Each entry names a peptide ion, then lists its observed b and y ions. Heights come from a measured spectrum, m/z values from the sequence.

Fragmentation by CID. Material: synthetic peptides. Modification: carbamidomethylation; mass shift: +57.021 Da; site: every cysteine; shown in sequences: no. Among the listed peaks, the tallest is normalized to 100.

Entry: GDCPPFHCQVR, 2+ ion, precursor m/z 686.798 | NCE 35
333.086 (2%) [b3]
402.246 (2%) [y3]
423.706 (3%) [y6(2+)]
472.232 (7%) [y7(2+)]
520.758 (61%) [y8(2+)]
527.192 (1%) [b5]
562.277 (7%) [y4]
600.774 (100%) [y9(2+)]
658.287 (3%) [y10(2+)]
674.260 (2%) [b6]
699.336 (8%) [y5]
811.319 (5%) [b7]
846.404 (2%) [y6]
943.457 (11%) [y7]
971.350 (1%) [b8]
1040.509 (11%) [y8]
1198.477 (3%) [b10]

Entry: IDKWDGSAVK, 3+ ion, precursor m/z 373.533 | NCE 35
147.113 (1%) [y1]
229.118 (3%) [b2]
317.218 (2%) [y3]
329.663 (4%) [b5(2+)]
404.250 (2%) [y4]
437.209 (3%) [b8(2+)]
445.740 (18%) [y8(2+)]
461.272 (4%) [y5]
503.254 (100%) [y9(2+)]
576.299 (2%) [y6]
762.378 (4%) [y7]

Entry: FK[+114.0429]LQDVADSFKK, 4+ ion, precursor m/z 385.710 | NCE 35
147.113 (3%) [y1]
195.610 (8%) [b2(2+)]
232.462 (2%) [y6(3+)]
252.152 (5%) [b3(2+)]
255.158 (25%) [y4(2+)]
265.485 (4%) [y7(3+)]
275.208 (1%) [y2]
303.827 (4%) [y8(3+)]
312.671 (4%) [y5(2+)]
316.182 (15%) [b4(2+)]
346.514 (7%) [y9(3+)]
348.190 (73%) [y6(2+)]
373.695 (13%) [b5(2+)]
390.214 (9%) [b2]
397.724 (21%) [y7(2+)]
422.276 (3%) [y3]
423.229 (9%) [b6(2+)]
455.237 (100%) [y8(2+)]
458.748 (1%) [b7(2+)]
465.242 (6%) [b11(3+)]
503.298 (7%) [b3]
509.308 (6%) [y4]
516.261 (3%) [b8(2+)]
519.267 (15%) [y9(2+)]
559.777 (3%) [b9(2+)]
575.809 (11%) [y10(2+)]
624.335 (6%) [y5]
631.356 (3%) [b4]
695.372 (8%) [y6]
696.878 (3%) [y11(2+)]
746.383 (6%) [b5]

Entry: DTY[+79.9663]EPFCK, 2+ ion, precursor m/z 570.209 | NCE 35
217.082 (14%) [b2]
276.136 (1%) [y4(2+)]
307.143 (16%) [y2]
454.212 (4%) [y3]
460.112 (17%) [b3]
462.172 (10%) [y6(2+)]
512.696 (22%) [y7(2+)]
551.265 (100%) [y4]
589.154 (28%) [b4]
680.307 (51%) [y5]
686.207 (1%) [b5]
833.275 (8%) [b6]
923.337 (87%) [y6]
993.306 (13%) [b7]

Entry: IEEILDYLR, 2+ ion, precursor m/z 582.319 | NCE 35
175.119 (2%) [y1]
243.134 (39%) [b2]
288.203 (6%) [y2]
372.177 (31%) [b3]
451.266 (17%) [y3]
461.256 (2%) [y7(2+)]
485.261 (32%) [b4]
525.777 (3%) [y8(2+)]
566.293 (53%) [y4]
598.345 (13%) [b5]
679.377 (71%) [y5]
713.372 (8%) [b6]
792.461 (34%) [y6]
876.435 (5%) [b7]
921.504 (100%) [y7]
989.519 (8%) [b8]
1050.547 (7%) [y8]

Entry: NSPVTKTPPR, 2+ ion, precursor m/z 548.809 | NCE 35
175.119 (3%) [y1]
202.082 (4%) [b2]
299.135 (3%) [b3]
350.211 (2%) [y6(2+)]
369.224 (24%) [y3]
398.203 (6%) [b4]
413.227 (2%) [b8(2+)]
448.272 (100%) [y8(2+)]
461.753 (2%) [b9(2+)]
470.272 (22%) [y4]
491.788 (4%) [y9(2+)]
499.251 (15%) [b5]
598.367 (11%) [y5]
627.346 (2%) [b6]
699.415 (24%) [y6]
728.394 (12%) [b7]
798.483 (4%) [y7]
895.536 (9%) [y8]
922.499 (1%) [b9]

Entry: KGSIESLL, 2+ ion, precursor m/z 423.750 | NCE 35
132.102 (16%) [y1]
245.186 (4%) [y2]
332.218 (5%) [y3]
358.203 (10%) [b7(2+)]
386.240 (4%) [b4]
461.261 (5%) [y4]
515.282 (9%) [b5]
602.314 (9%) [b6]
715.398 (100%) [b7]

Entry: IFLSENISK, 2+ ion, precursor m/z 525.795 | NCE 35
234.145 (6%) [y2]
261.160 (43%) [b2]
374.244 (10%) [b3]
395.719 (4%) [y7(2+)]
461.276 (6%) [b4]
469.253 (4%) [y8(2+)]
590.318 (7%) [b5]
677.346 (35%) [y6]
790.430 (100%) [y7]
817.445 (2%) [b7]
904.477 (1%) [b8]
937.499 (7%) [y8]

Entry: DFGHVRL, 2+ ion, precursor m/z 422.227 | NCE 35
263.103 (40%) [b2]
288.203 (14%) [y2]
291.180 (56%) [y5(2+)]
320.124 (3%) [b3]
356.680 (18%) [b6(2+)]
364.714 (100%) [y6(2+)]
387.271 (33%) [y3]
457.183 (10%) [b4]
524.330 (14%) [y4]
556.251 (6%) [b5]
581.352 (57%) [y5]

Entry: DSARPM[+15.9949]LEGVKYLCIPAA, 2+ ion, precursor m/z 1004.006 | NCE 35
371.229 (4%) [y4]
430.204 (16%) [b4]
644.344 (2%) [y6]
674.293 (7%) [b6]
682.337 (7%) [b12(2+)]
738.879 (13%) [b13(2+)]
787.377 (15%) [b7]
789.407 (2%) [y14(2+)]
807.407 (5%) [y7]
818.895 (13%) [b14(2+)]
867.458 (4%) [y15(2+)]
875.437 (71%) [b15(2+)]
902.976 (5%) [y16(2+)]
916.419 (40%) [b8]
923.963 (9%) [b16(2+)]
935.502 (7%) [y8]
946.492 (51%) [y17(2+)]
959.482 (27%) [b17(2+)]
973.441 (15%) [b9]
1072.509 (100%) [b10]
1091.592 (7%) [y10]
1200.604 (20%) [b11]
1363.667 (11%) [b12]
1476.752 (15%) [b13]
1749.866 (15%) [b15]